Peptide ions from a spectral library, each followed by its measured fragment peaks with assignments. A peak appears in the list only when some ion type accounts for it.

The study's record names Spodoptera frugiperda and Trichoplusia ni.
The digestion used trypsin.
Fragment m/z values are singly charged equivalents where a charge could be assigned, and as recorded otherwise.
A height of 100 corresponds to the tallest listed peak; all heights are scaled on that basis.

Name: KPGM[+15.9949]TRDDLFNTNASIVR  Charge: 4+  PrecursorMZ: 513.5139
120.081:41 <F immonium>,175.119:32 <y1>,216.098:8 <internal-NT>,257.160:7 <y2-NH3>,274.187:44 <y2>,387.271:61 <y3>,474.303:87 <y4>,515.751:50 <b9 2+>,545.341:82 <y5>,642.363:15 <y6-NH3>
659.382:29 <y6>,743.409:9 <y7-NH3>,753.858:11 <b13 2+>,760.431:7 <y7>,917.419:45 <b8>,1177.570:100 <b10>,1291.614:87 <b11>,1374.648:18 <b12-H2O>,1392.645:26 <b12>
Estimated probability: 0.99